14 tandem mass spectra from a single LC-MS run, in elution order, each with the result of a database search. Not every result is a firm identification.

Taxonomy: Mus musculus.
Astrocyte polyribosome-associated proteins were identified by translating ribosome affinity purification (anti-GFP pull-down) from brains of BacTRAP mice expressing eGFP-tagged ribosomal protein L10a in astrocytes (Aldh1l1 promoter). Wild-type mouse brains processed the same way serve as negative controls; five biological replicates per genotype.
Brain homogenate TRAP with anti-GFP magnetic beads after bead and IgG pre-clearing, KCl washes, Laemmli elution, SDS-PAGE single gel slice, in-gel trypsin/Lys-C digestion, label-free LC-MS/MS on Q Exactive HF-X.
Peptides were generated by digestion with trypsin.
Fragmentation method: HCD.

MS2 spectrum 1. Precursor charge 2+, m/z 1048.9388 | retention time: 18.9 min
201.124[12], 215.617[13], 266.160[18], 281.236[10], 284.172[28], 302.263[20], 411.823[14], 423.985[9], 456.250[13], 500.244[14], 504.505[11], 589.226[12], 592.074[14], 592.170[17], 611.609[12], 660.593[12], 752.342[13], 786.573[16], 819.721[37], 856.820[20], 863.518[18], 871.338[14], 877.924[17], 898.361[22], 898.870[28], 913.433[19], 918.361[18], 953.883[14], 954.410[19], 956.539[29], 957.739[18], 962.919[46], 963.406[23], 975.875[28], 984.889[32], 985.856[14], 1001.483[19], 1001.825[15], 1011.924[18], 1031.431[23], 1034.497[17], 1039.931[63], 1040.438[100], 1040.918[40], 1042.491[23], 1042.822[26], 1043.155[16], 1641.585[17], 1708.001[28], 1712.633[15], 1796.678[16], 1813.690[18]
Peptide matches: none found

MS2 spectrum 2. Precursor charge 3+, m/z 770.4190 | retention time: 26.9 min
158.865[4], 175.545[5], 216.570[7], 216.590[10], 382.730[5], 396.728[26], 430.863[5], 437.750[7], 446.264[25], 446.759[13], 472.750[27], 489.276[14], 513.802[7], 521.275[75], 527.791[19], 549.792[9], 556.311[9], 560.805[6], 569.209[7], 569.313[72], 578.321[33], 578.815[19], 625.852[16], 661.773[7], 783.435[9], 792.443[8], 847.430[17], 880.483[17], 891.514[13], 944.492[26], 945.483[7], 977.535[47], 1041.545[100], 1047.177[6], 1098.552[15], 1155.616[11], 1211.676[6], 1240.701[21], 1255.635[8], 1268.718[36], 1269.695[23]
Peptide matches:
- GRPK(cam)APQVYTIPPPKEQM(ox)AK [20%]
- (cam)-GRPKAPQVYTIPPPKEQM(ox)AK [15%]
Explained peaks for the leading candidate: 396.73 [b7(2+)], 437.75 [b8-17(2+)], 446.26 [b8(2+)], 472.75 [y8(2+)], 489.28 [y9-64(2+)], 521.28 [y9(2+)], 527.79 [b9(2+)], 569.31 [b10-18(2+)], 578.32 [b10(2+)], 625.85 [b11-18(2+)], 783.44 [y7-64], 792.44 [b7], 847.43 [y7], 891.51 [b8], 944.49 [y8], 1041.55 [y9], 1155.62 [b10], 1268.72 [b11]

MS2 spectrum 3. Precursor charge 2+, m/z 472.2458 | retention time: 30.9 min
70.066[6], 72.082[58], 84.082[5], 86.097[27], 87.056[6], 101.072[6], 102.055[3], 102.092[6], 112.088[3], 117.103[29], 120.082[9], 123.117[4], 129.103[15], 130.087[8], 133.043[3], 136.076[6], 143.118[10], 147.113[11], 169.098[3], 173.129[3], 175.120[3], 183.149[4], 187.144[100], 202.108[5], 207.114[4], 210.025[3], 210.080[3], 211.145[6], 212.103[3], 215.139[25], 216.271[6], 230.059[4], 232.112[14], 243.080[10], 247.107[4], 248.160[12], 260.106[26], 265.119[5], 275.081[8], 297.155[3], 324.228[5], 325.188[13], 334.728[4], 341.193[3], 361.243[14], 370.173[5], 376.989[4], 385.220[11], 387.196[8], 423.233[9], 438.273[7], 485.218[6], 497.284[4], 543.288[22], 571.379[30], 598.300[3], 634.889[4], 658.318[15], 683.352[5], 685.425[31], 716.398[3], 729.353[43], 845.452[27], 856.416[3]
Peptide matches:
- TLADGVPS(fo)R [85%]
Modified residues: formylation on S8
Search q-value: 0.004
Explained peaks: 70.07 [P immonium], 72.08 [V immonium], 86.10 [L/I immonium], 112.09 [R-17 immonium], 175.12 [y1], 187.14 [a2], 215.14 [b2], 370.17 [y3-17], 387.20 [y3], 543.29 [y5], 658.32 [y6], 729.35 [y7]

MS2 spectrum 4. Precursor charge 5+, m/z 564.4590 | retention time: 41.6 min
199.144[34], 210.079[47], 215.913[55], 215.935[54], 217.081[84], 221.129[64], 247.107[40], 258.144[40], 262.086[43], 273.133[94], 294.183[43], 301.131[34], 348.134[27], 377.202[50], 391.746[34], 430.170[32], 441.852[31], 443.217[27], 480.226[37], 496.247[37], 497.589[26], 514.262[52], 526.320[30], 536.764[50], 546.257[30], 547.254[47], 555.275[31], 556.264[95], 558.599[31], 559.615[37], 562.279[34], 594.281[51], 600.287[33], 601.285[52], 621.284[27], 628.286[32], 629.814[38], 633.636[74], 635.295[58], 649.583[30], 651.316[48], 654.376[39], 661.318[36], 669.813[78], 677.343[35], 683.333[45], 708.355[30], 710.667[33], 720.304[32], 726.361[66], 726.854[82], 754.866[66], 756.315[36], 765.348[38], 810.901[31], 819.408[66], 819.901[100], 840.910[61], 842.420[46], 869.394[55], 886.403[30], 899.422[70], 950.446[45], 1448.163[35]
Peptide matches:
- NWEAGNTFTC(cam)SVLHEGLHNHHTEK [99%]
Modified residues: carbamidomethylation on C10
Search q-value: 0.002
Explained peaks: 258.14 [y2-18], 273.13 [a2], 301.13 [b2], 377.20 [y3], 430.17 [b3], 496.25 [y4-18], 514.26 [y4], 536.76 [y9(2+)], 601.29 [y10(2+)], 633.64 [y16(3+)], 651.32 [y5], 669.81 [y11(2+)], 726.36 [y12(2+)], 810.90 [y14-17(2+)], 819.41 [y14(2+)], 899.42 [y15(2+)]

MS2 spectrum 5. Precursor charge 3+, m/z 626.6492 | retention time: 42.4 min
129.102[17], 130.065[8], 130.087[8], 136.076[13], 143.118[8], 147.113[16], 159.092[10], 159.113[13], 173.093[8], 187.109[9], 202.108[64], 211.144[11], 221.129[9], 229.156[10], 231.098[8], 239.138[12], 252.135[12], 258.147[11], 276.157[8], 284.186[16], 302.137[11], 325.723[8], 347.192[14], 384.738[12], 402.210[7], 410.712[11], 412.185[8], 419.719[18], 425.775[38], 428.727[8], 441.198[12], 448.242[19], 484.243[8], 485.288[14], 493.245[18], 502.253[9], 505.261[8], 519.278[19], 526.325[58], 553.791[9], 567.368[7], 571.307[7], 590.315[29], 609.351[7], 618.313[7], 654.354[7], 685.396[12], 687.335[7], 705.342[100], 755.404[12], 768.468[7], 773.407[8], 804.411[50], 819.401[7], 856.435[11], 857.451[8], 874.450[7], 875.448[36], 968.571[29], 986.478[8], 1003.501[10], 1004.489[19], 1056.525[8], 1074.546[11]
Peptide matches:
- (ac)-TLKGETTTEAVDAATAEK [80%]
Explained peaks: 129.10 [y1-18], 130.09 [y1-17], 147.11 [y1], 173.09 [AT internal], 229.16 [a2], 231.10 [ET internal], 239.14 [b2-18], 258.15 [y2-18], 276.16 [y2], 302.14 [TEA internal], 347.19 [y3], 428.73 [b8-18(2+)], 448.24 [y4], 493.25 [b9-18(2+)], 502.25 [b9(2+)], 519.28 [y5], 571.31 [b5], 590.32 [y6], 654.35 [b6-18], 687.34 [y7-18], 705.34 [y7], 755.40 [b7-18], 773.41 [b7], 804.41 [y8], 856.44 [b8-18], 857.45 [y9-18], 874.45 [b8], 875.45 [y9], 986.48 [b9-17], 1003.50 [b9], 1004.49 [y10], 1056.53 [b10-18], 1074.55 [b10]

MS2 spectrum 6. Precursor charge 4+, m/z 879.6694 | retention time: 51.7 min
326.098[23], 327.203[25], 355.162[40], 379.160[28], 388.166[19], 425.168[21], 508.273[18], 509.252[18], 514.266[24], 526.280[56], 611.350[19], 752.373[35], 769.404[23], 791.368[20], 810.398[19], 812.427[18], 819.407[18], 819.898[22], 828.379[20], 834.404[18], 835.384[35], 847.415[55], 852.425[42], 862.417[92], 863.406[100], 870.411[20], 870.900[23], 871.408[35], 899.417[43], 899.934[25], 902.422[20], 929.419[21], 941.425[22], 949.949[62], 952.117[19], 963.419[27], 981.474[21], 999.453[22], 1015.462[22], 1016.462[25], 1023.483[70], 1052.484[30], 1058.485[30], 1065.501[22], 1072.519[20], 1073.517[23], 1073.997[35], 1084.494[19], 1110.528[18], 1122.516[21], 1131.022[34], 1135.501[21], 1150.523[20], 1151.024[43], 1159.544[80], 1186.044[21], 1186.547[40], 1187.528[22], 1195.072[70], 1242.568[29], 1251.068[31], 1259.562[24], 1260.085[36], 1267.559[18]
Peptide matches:
- LNVQK(fo)SNWEAGNTFTC(cam)SVLHEGLHNHHTEK [85%]
Modified residues: formylation on K5 and carbamidomethylation on C16
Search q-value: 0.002
Explained peaks: 327.20 [b3], 514.27 [y4], 611.35 [b5], 810.40 [y14-18(2+)], 812.43 [b7], 819.41 [y14(2+)], 834.40 [b22(3+)], 899.42 [y15(2+)], 902.42 [y7], 941.43 [y16-17(2+)], 949.95 [y16(2+)], 981.47 [b8-17], 1023.48 [y17(2+)], 1065.50 [y18-17(2+)], 1072.52 [y9], 1073.52 [y9 iso1], 1074.00 [y18(2+)], 1110.53 [b9-17], 1122.52 [y19-17(2+)], 1131.02 [y19(2+)], 1150.52 [y20-18(2+)], 1151.02 [y20-17(2+)], 1159.54 [y20(2+)], 1186.04 [y21-18(2+)], 1186.55 [y21-17(2+)], 1195.07 [y21(2+)], 1242.57 [b22-17(2+)], 1251.07 [b22(2+)], 1259.56 [y22(2+)]

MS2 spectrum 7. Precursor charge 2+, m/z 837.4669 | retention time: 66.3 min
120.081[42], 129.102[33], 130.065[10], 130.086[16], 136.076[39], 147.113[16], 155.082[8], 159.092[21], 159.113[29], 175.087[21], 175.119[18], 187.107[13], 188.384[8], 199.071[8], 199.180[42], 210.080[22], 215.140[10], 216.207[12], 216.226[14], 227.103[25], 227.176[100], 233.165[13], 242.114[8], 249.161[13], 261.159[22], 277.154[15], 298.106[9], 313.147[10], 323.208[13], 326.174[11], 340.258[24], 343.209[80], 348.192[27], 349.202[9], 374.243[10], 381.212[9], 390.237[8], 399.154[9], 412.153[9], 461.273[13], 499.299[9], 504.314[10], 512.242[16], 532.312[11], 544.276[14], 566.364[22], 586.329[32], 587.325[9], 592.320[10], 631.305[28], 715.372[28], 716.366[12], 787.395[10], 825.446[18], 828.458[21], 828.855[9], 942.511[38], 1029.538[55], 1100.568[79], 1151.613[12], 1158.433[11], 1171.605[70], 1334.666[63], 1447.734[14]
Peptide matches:
- LLIYAASNVE(me)SGVPAR [35%]
Explained peaks: 136.08 [Y immonium], 175.12 [y1], 199.18 [a2], 227.18 [b2], 249.16 [IY-28 internal], 277.15 [IY internal], 340.26 [b3], 343.21 [y3], 348.19 [IYA internal], 390.24 [LIY internal], 461.27 [LIYA internal], 499.30 [y5], 586.33 [y6], 715.37 [y14-18(2+)], 828.46 [y8], 942.51 [y9], 1029.54 [y10], 1100.57 [y11], 1171.61 [y12], 1334.67 [y13], 1447.73 [y14]

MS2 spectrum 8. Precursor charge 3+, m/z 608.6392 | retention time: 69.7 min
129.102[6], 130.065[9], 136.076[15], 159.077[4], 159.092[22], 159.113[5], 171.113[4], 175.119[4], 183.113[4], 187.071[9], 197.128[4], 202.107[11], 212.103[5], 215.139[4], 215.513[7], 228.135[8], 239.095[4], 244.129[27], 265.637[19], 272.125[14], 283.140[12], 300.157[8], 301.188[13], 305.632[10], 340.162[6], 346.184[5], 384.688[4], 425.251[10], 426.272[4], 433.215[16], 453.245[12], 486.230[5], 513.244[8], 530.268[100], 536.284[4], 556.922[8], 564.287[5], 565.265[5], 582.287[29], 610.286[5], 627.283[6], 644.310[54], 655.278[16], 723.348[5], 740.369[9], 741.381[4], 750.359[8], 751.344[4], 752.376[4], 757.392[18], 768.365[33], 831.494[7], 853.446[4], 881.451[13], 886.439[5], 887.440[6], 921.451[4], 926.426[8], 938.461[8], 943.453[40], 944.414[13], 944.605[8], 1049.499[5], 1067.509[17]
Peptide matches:
- PGQGLEWIGEINPSNGR [99%]
Modified residues: none
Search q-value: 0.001
Explained peaks: 159.08 [GE-28 internal], 159.09 [W immonium], 171.11 [GL internal], 175.12 [y1], 187.07 [GE internal], 212.10 [NP internal], 228.14 [IN internal], 265.64 [y5(2+)], 283.14 [b3], 300.16 [GLE internal], 340.16 [b4], 346.18 [y3], 425.25 [a5], 433.22 [y4], 453.25 [b5], 513.24 [y5-17], 530.27 [y5], 565.27 [b6-17], 582.29 [b6], 627.28 [y6-17], 644.31 [y6], 740.37 [y7-17], 750.36 [b7-18], 751.34 [b7-17], 757.39 [y7], 768.37 [b7], 881.45 [b8], 886.44 [y8], 921.45 [b9-17], 926.43 [y9-17], 943.45 [y9], 1049.50 [b10-18], 1067.51 [b10]

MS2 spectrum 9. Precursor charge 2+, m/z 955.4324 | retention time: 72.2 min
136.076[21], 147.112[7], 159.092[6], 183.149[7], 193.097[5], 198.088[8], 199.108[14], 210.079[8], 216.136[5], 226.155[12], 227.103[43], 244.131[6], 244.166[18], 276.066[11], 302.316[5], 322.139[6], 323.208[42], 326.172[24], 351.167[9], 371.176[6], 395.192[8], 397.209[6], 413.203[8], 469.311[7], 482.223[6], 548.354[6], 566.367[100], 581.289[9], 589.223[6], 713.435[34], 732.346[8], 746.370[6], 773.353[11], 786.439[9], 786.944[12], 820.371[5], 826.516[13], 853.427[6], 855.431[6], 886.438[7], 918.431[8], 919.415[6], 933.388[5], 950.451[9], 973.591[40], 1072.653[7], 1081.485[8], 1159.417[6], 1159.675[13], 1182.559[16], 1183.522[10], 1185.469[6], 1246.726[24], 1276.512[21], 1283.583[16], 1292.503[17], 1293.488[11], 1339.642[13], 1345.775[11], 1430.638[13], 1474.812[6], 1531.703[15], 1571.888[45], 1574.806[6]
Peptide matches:
- ASGYTFTTYWM(diox)HWVK [25%]
- ASGYTFTTYWMHW(diox)VK [15%]
Explained peaks for the leading candidate: 136.08 [Y immonium], 147.11 [y1], 159.09 [W immonium], 198.09 [b3-18], 732.35 [y5], 918.43 [y6], 1081.49 [y7], 1182.56 [y8], 1283.58 [y9], 1430.64 [y10], 1531.70 [y11]

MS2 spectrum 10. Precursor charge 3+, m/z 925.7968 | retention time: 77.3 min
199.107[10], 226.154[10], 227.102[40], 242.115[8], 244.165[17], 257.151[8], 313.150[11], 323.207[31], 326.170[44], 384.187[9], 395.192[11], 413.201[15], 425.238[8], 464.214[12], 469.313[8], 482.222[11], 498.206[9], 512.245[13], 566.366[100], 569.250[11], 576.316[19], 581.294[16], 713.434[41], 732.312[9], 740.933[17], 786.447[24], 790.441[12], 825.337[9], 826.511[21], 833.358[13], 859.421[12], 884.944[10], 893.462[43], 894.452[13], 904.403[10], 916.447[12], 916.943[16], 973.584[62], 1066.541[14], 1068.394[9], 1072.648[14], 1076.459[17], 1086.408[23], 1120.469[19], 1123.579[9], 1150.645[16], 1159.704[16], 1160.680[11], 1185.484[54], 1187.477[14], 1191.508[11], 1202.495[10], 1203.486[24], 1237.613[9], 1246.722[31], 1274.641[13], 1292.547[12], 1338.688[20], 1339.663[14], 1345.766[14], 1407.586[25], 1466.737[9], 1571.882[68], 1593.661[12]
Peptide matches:
- TPPSVYPLAPGSAAQTNSM(ox)VTLGC(cam)LVK [65%]
Explained peaks: 199.11 [b2], 576.32 [y5], 790.44 [y7], 916.45 [y18-18(2+)], 916.94 [y18-17(2+)], 1123.58 [y10], 1237.61 [y11], 1338.69 [y12], 1466.74 [y13]

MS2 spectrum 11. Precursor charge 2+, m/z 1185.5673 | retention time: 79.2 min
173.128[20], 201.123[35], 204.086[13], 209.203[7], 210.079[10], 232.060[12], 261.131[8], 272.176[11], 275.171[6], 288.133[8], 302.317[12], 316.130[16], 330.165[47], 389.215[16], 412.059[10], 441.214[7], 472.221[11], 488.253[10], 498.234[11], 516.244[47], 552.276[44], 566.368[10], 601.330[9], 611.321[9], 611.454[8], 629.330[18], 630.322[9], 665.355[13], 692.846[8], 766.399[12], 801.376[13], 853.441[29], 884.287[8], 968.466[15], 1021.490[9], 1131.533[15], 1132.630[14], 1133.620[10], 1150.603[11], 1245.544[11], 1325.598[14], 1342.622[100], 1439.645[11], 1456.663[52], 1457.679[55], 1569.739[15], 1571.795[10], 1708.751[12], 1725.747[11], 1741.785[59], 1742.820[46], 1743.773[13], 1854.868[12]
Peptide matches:
- SLEWIGN(deam)INPNYDSTIYNQK [98%]
Modified residues: deamidation on N7
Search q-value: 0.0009
Explained peaks: 173.13 [a2], 201.12 [b2], 275.17 [y2], 288.13 [EW-28 internal], 316.13 [EW internal], 330.17 [b3], 389.22 [y3], 472.22 [WIGN(deam) internal], 498.23 [b4-18], 516.24 [b4], 552.28 [y4], 601.33 [a5], 611.32 [b5-18], 629.33 [b5], 665.36 [y5], 766.40 [y6], 801.38 [b7], 853.44 [y7], 968.47 [y8], 1131.53 [y9], 1325.60 [y11-17], 1342.62 [y11], 1439.65 [y12-17], 1456.66 [y12], 1457.68 [y12 iso1], 1569.74 [y13], 1741.79 [y15], 1854.87 [y16]

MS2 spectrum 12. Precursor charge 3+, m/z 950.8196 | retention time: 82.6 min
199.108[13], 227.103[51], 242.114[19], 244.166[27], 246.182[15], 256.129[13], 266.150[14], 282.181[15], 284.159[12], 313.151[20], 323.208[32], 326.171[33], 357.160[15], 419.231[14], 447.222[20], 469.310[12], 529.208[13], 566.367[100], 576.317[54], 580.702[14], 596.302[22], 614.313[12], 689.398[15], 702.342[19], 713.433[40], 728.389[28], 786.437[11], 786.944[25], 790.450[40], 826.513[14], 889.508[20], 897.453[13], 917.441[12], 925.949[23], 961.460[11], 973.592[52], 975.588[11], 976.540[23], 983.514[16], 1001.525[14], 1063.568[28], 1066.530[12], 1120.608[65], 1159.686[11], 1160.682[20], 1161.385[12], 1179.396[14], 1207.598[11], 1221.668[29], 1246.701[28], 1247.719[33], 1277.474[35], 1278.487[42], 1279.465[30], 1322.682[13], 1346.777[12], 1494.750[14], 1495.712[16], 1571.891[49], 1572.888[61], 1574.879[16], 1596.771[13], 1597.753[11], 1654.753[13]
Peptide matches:
- (cam)-TTAPSVYPLAPVC(cam)GGTTGSSVTLGC(cam)LVK [35%]
Explained peaks: 242.11 [b2-18], 246.18 [y2], 256.13 [APS internal], 266.15 [PSV-18 internal], 282.18 [PLA internal], 284.16 [PSV internal], 313.15 [b3-18], 357.16 [PVC(cam) internal], 447.22 [PSVY internal], 576.32 [y5], 596.30 [b6-18], 614.31 [b6], 689.40 [y6], 790.45 [y7], 889.51 [y8], 976.54 [y9], 1063.57 [y10], 1120.61 [y11], 1221.67 [y12], 1322.68 [y13], 1596.77 [y16]

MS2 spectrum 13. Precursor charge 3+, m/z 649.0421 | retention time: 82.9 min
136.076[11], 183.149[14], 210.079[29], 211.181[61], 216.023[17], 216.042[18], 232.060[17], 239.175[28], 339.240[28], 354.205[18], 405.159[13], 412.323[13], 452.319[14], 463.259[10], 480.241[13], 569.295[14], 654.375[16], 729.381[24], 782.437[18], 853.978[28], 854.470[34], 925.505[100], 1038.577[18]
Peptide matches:
- (+26)-VLDSGAPIKIPVGPETLGR [35%]
Explained peaks: 211.18 [a2], 239.18 [b2], 339.24 [PIK internal], 354.21 [b3], 452.32 [PIKI internal], 463.26 [y9(2+)], 480.24 [b5-18], 569.30 [b6], 729.38 [y7], 853.98 [y17(2+)], 925.51 [y9], 1038.58 [y10]

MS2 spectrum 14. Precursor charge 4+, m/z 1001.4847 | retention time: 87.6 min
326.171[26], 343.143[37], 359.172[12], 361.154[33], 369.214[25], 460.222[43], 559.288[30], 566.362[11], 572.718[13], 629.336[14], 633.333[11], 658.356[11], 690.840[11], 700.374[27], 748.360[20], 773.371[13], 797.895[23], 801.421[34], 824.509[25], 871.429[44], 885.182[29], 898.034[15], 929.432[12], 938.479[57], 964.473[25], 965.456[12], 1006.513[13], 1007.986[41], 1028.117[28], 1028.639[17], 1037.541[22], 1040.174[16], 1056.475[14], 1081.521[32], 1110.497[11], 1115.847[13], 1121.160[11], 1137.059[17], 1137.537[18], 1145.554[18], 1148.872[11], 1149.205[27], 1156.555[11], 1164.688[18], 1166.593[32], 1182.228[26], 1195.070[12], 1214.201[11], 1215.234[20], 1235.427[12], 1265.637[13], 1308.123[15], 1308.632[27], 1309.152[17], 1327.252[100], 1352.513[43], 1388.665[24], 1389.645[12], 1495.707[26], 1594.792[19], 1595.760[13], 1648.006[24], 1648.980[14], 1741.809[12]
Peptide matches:
- VTC(cam)VVVDISKD(cam)DPEVQFSWFVDDVEVHTAQTQPR [25%]
- VTC(cam)VVVDISKDD(cam)PEVQFSWFVDDVEVHTAQTQPR [25%]
- VTC(cam)VVVDISK(cam)DDPEVQFSWFVDDVEVHTAQTQPR [15%]
- VTC(cam)VVVD(cam)ISKDDPEVQFSWFVDDVEVHTAQTQPR [10%]
Explained peaks for the leading candidate: 326.17 [PEV internal], 343.14 [b3-18], 359.17 [C(cam)VV internal], 361.15 [b3], 460.22 [b4], 559.29 [b5], 629.34 [y5], 633.33 [y11(2+)], 658.36 [b6], 690.84 [y12(2+)], 700.37 [y6], 748.36 [y13(2+)], 773.37 [b7], 797.90 [y14(2+)], 801.42 [y7], 871.43 [y15(2+)], 938.48 [y8], 964.47 [y16(2+)], 1007.99 [y17(2+)], 1037.54 [y9], 1081.52 [y18(2+)], 1115.85 [y28(3+)], 1145.55 [y19(2+)], 1148.87 [y29(3+)], 1149.21 [y29(3+) iso1], 1166.59 [y10], 1195.07 [y20(2+)], 1265.64 [y11], 1308.12 [y22(2+)], 1308.63 [y22(2+) iso1], 1388.67 [b12], 1495.71 [y13], 1594.79 [y14]